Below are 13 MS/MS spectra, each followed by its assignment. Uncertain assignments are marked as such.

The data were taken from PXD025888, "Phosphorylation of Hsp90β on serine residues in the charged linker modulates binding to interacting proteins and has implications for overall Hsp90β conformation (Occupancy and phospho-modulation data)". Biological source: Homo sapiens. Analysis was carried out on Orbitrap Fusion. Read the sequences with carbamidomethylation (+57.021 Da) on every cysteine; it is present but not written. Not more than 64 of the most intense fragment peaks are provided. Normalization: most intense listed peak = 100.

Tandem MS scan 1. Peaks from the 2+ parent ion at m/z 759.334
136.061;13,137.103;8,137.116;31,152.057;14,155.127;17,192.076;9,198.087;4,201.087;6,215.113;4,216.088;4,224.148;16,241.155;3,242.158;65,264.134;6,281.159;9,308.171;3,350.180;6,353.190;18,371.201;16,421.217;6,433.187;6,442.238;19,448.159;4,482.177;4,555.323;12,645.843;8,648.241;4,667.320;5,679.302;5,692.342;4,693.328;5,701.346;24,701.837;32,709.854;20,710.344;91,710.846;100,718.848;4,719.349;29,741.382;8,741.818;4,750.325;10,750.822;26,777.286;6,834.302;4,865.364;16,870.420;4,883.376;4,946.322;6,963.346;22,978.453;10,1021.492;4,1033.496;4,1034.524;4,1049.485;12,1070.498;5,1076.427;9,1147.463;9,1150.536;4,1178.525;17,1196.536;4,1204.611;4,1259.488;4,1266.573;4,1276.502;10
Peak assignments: 137.116 -> y1-H2O, 155.127 -> y1, 201.087 -> internal AE, 224.148 -> y2-H2O, 242.158 -> y2, 264.134 -> b2-NH3, 281.159 -> b2, 350.180 -> b3-H3PO4, 353.190 -> y3-H2O, 371.201 -> y3, 421.217 -> b4-H3PO4, 433.187 -> b8-H3PO4^2, 442.238 -> y4, 448.159 -> b3, 482.177 -> b8^2, 555.323 -> y5, 648.241 -> b5, 679.302 -> b6-H3PO4, 710.344 -> prec-H3PO4^2, 710.846 -> prec-H3PO4^2 13C, 741.382 -> y7, 750.325 -> prec-H2O^2, 750.822 -> prec-NH3^2, 777.286 -> b6, 834.302 -> b7, 865.364 -> b8-H3PO4, 870.420 -> y8, 946.322 -> b8-NH3, 963.346 -> b8, 978.453 -> b9-H3PO4, 1049.485 -> b10-H3PO4, 1070.498 -> y10, 1076.427 -> b9, 1147.463 -> b10, 1178.525 -> b11-H3PO4, 1259.488 -> b11-NH3, 1276.502 -> b11
Plausible peptides:
1) NR(+10.01)S(+79.97)AEEGELAESK(+8.01) (0.99)

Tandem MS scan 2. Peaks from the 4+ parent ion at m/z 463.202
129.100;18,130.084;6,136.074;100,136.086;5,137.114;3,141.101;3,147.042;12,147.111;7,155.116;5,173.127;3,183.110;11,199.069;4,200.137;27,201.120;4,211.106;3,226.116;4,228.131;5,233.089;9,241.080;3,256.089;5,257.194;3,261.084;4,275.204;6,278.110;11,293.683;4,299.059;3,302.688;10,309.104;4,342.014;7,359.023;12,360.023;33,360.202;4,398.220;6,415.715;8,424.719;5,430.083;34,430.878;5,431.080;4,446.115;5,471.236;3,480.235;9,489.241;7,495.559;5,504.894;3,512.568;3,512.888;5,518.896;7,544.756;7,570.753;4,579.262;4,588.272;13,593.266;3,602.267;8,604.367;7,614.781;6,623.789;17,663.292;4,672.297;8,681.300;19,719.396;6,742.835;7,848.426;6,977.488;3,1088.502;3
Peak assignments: 129.100 -> y1-H2O, 130.084 -> y1-NH3, 136.074 -> imm. Y, 147.111 -> y1, 200.137 -> internal NL-CO, 228.131 -> internal NL, 257.194 -> y2-H2O, 261.084 -> b2-NH3, 275.204 -> y2, 278.110 -> b2, 293.683 -> y5-H2O^2, 302.688 -> y5^2, 360.202 -> y6^2, 415.715 -> y7-H2O^2, 424.719 -> y7^2, 480.235 -> y8-H2O^2, 489.241 -> y8^2, 544.756 -> y9-H2O^2, 588.272 -> y10-H3PO4^2, 604.367 -> y5, 623.789 -> y11-H3PO4^2, 681.300 -> y12-H3PO4^2, 719.396 -> y6, 848.426 -> y7, 977.488 -> y8, 1088.502 -> y9-H2O
Plausible peptides:
1) YNLDAS(+79.97)EEEDSNKKK (0.99)

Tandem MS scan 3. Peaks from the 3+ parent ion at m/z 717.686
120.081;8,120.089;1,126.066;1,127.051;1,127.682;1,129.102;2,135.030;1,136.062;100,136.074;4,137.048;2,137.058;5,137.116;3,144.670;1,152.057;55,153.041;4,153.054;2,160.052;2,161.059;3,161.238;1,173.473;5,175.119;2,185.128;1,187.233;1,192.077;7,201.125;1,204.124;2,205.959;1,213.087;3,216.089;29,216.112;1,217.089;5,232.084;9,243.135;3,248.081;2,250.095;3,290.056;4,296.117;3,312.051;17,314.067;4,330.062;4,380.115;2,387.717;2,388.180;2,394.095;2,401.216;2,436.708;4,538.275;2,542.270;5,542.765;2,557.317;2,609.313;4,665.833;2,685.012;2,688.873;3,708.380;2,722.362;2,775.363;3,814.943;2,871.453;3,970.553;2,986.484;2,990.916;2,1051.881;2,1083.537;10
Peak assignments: no ion series assigned
Plausible peptides: unidentified

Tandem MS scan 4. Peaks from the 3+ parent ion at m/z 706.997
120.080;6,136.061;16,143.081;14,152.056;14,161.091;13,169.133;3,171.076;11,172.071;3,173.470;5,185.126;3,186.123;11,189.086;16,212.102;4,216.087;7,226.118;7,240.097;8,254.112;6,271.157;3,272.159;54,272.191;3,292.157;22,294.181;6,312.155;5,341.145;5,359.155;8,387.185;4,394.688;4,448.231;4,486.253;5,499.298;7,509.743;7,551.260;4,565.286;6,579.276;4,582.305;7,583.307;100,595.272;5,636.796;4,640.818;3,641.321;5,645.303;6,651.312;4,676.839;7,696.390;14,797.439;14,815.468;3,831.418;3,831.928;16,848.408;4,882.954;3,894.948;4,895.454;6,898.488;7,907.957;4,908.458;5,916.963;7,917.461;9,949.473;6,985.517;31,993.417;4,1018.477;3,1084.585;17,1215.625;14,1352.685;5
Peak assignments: 161.091 -> a2, 171.076 -> b2-H2O, 185.126 -> y1, 189.086 -> b2, 212.102 -> internal PN, 272.159 -> y2, 292.157 -> y5^2, 312.155 -> internal PVD, 359.155 -> b4-H3PO4, 387.185 -> y3, 448.231 -> internal PNVH, 486.253 -> y4, 579.276 -> internal PNVHM, 583.307 -> y5, 696.390 -> y6, 797.439 -> y7, 831.928 -> y15^2, 898.488 -> y8, 916.963 -> y17-H3PO4^2, 917.461 -> y17-H3PO4^2 13C, 985.517 -> y9, 1084.585 -> y10, 1215.625 -> y11, 1352.685 -> y12
Plausible peptides:
1) STST(+79.97)PNVHMVSTTLPVDSR(+10.01) (0.70)
2) STS(+79.97)TPNVHMVSTTLPVDSR(+10.01) (0.30)
The doubt is over which residue is modified.

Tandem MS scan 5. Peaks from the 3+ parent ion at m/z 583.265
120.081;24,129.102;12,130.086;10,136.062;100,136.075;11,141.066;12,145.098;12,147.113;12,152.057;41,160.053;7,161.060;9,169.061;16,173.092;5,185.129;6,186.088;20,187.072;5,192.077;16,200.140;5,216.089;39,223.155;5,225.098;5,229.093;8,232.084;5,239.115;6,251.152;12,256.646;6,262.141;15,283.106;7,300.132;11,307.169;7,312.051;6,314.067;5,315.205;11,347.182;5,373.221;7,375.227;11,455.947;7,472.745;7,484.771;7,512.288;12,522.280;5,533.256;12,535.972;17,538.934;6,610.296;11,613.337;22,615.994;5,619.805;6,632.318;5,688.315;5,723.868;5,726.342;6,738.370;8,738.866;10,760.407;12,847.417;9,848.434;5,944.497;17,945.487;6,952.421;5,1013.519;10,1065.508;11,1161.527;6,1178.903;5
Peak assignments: 120.081 -> imm. F, 129.102 -> y1-H2O, 130.086 -> y1-NH3, 147.113 -> y1, 169.061 -> b2-NH3, 186.088 -> b2, 256.646 -> y4^2, 262.141 -> y2, 283.106 -> b3-NH3, 300.132 -> b3, 307.169 -> y5^2, 375.227 -> y3, 472.745 -> y8^2, 512.288 -> y4, 533.256 -> b5-NH3, 613.337 -> y5, 760.407 -> y6, 847.417 -> y7, 848.434 -> y7 13C, 944.497 -> y8, 945.487 -> y8 13C, 1013.519 -> y9-H3PO4
Plausible peptides:
1) ANNIHSS(+79.97)PSFTHLDK (0.90)
2) ANNIHS(+79.97)SPSFTHLDK (0.10)
The doubt is over which residue is modified.

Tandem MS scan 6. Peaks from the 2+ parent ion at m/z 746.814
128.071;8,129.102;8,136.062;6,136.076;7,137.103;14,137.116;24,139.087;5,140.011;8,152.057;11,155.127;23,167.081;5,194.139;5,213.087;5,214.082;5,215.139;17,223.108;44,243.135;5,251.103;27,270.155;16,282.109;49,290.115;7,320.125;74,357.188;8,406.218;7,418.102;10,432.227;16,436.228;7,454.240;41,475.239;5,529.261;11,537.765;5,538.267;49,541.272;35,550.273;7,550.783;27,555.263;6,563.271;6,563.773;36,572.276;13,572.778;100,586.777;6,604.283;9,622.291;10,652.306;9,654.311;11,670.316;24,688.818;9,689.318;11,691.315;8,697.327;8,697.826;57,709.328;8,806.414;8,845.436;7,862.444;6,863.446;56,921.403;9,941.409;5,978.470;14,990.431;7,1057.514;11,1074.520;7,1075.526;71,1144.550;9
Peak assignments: 136.076 -> imm. Y, 137.116 -> y1-H2O, 155.127 -> y1, 194.139 -> internal GK(+8.01), 213.087 -> internal PD, 223.108 -> a2, 251.103 -> b2, 270.155 -> y2, 320.125 -> b3-H3PO4, 357.188 -> y3, 406.218 -> internal PDGK(+8.01), 418.102 -> b3, 432.227 -> y8^2, 436.228 -> y4-H2O, 454.240 -> y4, 529.261 -> y10-H2O^2, 538.267 -> y10^2, 541.272 -> y5, 572.778 -> y11-H3PO4^2, 622.291 -> internal PDGK(+8.01)ES, 652.306 -> y6-H2O, 654.311 -> y12-H3PO4^2, 670.316 -> y6, 697.826 -> prec-H3PO4^2, 845.436 -> y8-H2O, 863.446 -> y8, 941.409 -> b9-H3PO4, 978.470 -> y9, 1057.514 -> y10-H2O, 1075.526 -> y10, 1144.550 -> y11-H3PO4
Plausible peptides:
1) SYS(+79.97)PDGK(+8.01)ESPSDK(+8.01) (0.99)

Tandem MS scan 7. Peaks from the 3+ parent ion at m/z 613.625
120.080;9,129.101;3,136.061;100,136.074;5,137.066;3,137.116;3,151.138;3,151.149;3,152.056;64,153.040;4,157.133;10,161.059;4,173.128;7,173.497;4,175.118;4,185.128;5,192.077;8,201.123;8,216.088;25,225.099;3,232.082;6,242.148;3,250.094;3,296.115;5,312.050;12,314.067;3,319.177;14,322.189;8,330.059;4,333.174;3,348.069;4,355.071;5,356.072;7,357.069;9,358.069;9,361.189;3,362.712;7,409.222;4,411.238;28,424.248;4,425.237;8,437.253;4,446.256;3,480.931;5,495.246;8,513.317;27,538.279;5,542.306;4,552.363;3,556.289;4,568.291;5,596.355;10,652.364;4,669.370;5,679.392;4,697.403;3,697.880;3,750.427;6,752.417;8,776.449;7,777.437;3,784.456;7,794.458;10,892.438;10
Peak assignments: 120.080 -> imm. F, 157.133 -> a2, 175.118 -> y1, 185.128 -> b2, 322.189 -> b3, 409.222 -> b4, 425.237 -> b8-H3PO4^2, 446.256 -> y8-H3PO4^2, 495.246 -> y8^2, 513.317 -> y4, 538.279 -> b5-H2O, 556.289 -> b5, 596.355 -> y5-H3PO4, 669.370 -> b6, 697.403 -> y6-H3PO4, 752.417 -> b7-H3PO4, 794.458 -> y7-H3PO4, 892.438 -> y7
Plausible peptides:
1) ALHSFIT(+79.97)PPTT(+79.97)PQLR (0.95)

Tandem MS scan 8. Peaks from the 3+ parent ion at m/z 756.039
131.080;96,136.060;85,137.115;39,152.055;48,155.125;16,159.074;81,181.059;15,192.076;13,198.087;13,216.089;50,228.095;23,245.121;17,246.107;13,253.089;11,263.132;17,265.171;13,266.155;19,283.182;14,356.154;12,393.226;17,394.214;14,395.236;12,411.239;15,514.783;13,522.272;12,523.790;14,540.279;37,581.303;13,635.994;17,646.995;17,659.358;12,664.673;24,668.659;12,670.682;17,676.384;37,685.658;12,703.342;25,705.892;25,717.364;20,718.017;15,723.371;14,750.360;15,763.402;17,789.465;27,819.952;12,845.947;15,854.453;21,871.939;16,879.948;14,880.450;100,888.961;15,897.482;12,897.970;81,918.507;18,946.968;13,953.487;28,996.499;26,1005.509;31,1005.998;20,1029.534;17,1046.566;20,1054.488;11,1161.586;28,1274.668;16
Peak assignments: 131.080 -> a2, 137.115 -> y1-H2O, 155.125 -> y1, 159.074 -> b2, 228.095 -> b3-H2O, 246.107 -> b3, 265.171 -> y2-H2O, 266.155 -> y2-NH3, 283.182 -> y2, 356.154 -> b4-H2O, 393.226 -> y3-H2O, 394.214 -> y3-NH3, 395.236 -> y6^2, 411.239 -> y3, 514.783 -> y8-H2O^2, 522.272 -> y4-H2O, 523.790 -> y8^2, 540.279 -> y4, 581.303 -> y9^2, 659.358 -> y5-NH3, 676.384 -> y5, 703.342 -> y17^3, 705.892 -> y11^2, 723.371 -> prec-H3PO4^3, 750.360 -> prec-NH3^3, 763.402 -> y12^2, 789.465 -> y6, 819.952 -> y13^2, 854.453 -> y14-H3PO4^2, 897.970 -> y15-H3PO4^2, 918.507 -> y7, 946.968 -> y15^2, 1005.509 -> y17-H3PO4^2, 1005.998 -> y17-H3PO4^2 13C, 1029.534 -> y8-NH3, 1046.566 -> y8, 1054.488 -> y17^2, 1161.586 -> y9, 1274.668 -> y10
Plausible peptides:
1) SASQSS(+79.97)LDK(+8.01)LDQELK(+8.01)EQQK(+8.01) (0.90)
2) SASQS(+79.97)SLDK(+8.01)LDQELK(+8.01)EQQK(+8.01) (0.10)
The doubt is over which residue is modified.

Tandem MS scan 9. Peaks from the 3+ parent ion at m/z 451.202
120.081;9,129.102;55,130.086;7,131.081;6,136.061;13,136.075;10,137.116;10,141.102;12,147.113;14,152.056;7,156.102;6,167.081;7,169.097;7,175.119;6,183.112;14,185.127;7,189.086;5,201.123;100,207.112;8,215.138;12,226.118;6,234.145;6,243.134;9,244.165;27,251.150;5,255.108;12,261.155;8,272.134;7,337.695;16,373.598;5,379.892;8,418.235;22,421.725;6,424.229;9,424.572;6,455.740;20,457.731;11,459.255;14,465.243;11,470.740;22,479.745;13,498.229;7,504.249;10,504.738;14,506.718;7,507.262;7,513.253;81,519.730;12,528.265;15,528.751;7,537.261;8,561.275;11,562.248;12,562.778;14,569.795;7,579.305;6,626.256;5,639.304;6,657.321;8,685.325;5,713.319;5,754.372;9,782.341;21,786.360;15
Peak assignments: 129.102 -> y1-H2O, 130.086 -> y1-NH3, 147.113 -> y1, 201.123 -> a2, 244.165 -> y2, 455.740 -> y8-H3PO4^2, 498.229 -> internal DRPE, 504.738 -> y8^2, 513.253 -> y9-H3PO4^2, 528.265 -> y5-H3PO4, 562.248 -> y9^2, 569.795 -> y10-H3PO4^2, 579.305 -> b5-H2O, 626.256 -> y5, 657.321 -> y6-H3PO4, 754.372 -> y7-H3PO4
Plausible peptides:
1) DLDRPESQS(+79.97)PK (0.75)
2) DLDRPES(+79.97)QSPK (0.25)
The doubt is over which residue is modified.

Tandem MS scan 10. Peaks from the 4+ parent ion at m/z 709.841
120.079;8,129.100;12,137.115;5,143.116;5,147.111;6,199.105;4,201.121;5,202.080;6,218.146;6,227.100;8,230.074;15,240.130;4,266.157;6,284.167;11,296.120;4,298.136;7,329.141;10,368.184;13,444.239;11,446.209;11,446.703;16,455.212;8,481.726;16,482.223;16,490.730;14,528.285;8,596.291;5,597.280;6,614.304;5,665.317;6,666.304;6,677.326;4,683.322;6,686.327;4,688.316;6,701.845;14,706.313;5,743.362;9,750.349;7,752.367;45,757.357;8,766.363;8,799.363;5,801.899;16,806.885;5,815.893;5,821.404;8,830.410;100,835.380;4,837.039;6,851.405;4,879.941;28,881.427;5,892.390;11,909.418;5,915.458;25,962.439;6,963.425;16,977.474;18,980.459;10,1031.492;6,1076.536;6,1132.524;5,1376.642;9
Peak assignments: 120.079 -> b2-H2O^2, 129.100 -> y1-H2O, 147.111 -> y1, 199.105 -> internal PE-CO, 201.121 -> internal VT, 227.100 -> internal PE, 240.130 -> b2-NH3, 266.157 -> y2-H2O, 284.167 -> y2, 298.136 -> internal PEA, 368.184 -> b3-H2O, 455.212 -> b8-H3PO4^2, 490.730 -> b9-H3PO4^2, 528.285 -> y4, 596.291 -> b5-H2O, 597.280 -> b5-NH3, 614.304 -> b5, 683.322 -> b6-H3PO4, 688.316 -> y5, 701.845 -> y11^2, 743.362 -> y12-H2O^2, 752.367 -> y12^2, 801.899 -> y13^2, 821.404 -> y14-H2O^2, 830.410 -> y14^2, 835.380 -> y6, 879.941 -> y15^2, 909.418 -> b8-H3PO4, 915.458 -> y16^2, 980.459 -> b9-H3PO4, 1031.492 -> y8
Plausible peptides:
1) QKEEVS(+79.97)PEAVGVTSQRPVFCPFHK (0.99)

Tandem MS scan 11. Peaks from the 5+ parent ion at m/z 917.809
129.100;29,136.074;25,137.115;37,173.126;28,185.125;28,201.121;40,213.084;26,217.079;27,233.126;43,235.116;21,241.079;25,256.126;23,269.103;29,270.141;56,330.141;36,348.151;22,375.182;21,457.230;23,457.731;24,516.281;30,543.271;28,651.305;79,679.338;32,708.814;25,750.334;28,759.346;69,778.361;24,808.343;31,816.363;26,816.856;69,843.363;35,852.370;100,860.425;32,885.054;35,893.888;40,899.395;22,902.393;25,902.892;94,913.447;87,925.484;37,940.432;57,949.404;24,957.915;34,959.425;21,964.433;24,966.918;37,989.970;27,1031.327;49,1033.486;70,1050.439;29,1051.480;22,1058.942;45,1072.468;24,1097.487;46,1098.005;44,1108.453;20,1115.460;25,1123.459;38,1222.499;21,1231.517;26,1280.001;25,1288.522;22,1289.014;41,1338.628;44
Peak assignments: no ion series assigned
Plausible peptides: not identified

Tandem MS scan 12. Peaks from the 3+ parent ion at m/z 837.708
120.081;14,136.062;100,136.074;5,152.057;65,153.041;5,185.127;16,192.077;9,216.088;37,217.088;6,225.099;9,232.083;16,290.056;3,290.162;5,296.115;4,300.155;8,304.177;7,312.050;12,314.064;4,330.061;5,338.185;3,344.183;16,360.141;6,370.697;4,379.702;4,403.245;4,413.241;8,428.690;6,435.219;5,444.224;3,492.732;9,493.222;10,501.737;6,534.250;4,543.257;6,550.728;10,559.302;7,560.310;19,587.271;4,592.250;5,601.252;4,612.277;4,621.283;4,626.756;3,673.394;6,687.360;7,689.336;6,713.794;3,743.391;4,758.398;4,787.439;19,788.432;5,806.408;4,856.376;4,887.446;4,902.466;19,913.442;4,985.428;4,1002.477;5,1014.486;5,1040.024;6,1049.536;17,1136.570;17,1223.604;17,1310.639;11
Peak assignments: 120.081 -> imm. F, 185.127 -> y1, 217.088 -> internal DT, 300.155 -> y2, 304.177 -> b2, 344.183 -> b6-H3PO4^2, 379.702 -> b7-H3PO4^2, 403.245 -> b3, 413.241 -> y3, 428.690 -> b7^2, 444.224 -> b8-H3PO4^2, 501.737 -> b9-H3PO4^2, 550.728 -> b9^2, 559.302 -> b5-H3PO4, 560.310 -> y4, 592.250 -> b10-H2O^2, 601.252 -> b10^2, 673.394 -> y5, 687.360 -> b6-H3PO4, 758.398 -> b7-H3PO4, 787.439 -> y6, 788.432 -> y6 13C, 856.376 -> b7, 887.446 -> b8-H3PO4, 902.466 -> y7, 985.428 -> b8, 1002.477 -> b9-H3PO4, 1049.536 -> y8, 1136.570 -> y9, 1223.604 -> y10, 1310.639 -> y11
Plausible peptides:
1) HR(+10.01)VSS(+79.97)QAEDTSSSFDNLFIDR(+10.01) (0.50)
2) HR(+10.01)VS(+79.97)SQAEDTSSSFDNLFIDR(+10.01) (0.50)
The doubt is over which residue is modified.

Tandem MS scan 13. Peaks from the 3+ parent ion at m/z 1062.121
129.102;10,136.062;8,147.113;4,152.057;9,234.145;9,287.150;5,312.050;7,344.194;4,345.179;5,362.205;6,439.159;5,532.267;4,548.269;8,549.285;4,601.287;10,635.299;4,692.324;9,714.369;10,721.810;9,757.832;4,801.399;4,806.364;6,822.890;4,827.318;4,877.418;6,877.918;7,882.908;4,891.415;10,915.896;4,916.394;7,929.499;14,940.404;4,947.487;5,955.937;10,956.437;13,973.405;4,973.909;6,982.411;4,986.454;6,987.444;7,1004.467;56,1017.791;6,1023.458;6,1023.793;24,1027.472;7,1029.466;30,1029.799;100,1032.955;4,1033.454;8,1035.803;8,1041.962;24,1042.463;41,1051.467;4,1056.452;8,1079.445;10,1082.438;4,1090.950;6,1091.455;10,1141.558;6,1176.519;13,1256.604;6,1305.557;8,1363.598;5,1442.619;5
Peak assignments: 129.102 -> y1-H2O, 147.113 -> y1, 234.145 -> y2, 287.150 -> b2-NH3, 344.194 -> y3-H2O, 345.179 -> y3-NH3, 362.205 -> y3, 439.159 -> internal HEGD, 532.267 -> b4, 548.269 -> y5, 601.287 -> b5-H3PO4, 635.299 -> y6, 692.324 -> y7, 714.369 -> b6-H3PO4, 721.810 -> y14^2, 801.399 -> b7-H3PO4, 806.364 -> y8, 822.890 -> b15-H3PO4^2, 891.415 -> b16-H3PO4^2, 915.896 -> y18^2, 916.394 -> y18^2 13C, 929.499 -> b8-H3PO4, 940.404 -> b16^2, 955.937 -> b17-H3PO4^2, 956.437 -> b17-H3PO4^2 13C, 973.405 -> y19^2, 973.909 -> y19^2 13C, 986.454 -> y10-H2O, 987.444 -> y10-NH3, 1004.467 -> y10, 1027.472 -> b8, 1029.466 -> prec-H3PO4^3, 1029.799 -> prec-H3PO4^3 13C, 1041.962 -> b19-H3PO4^2, 1042.463 -> b19-H3PO4^2 13C, 1056.452 -> prec-NH3^3, 1079.445 -> y21^2, 1082.438 -> b19-NH3^2, 1090.950 -> b19^2, 1091.455 -> b19^2 13C, 1176.519 -> y12, 1256.604 -> b11-H3PO4, 1305.557 -> y13, 1442.619 -> y14
Plausible peptides:
1) FRNNS(+79.97)LSKPDDSTEAHEGDPTNGSGEQSK (0.80)
2) FRNNSLS(+79.97)KPDDSTEAHEGDPTNGSGEQSK (0.20)
The doubt is over which residue is modified.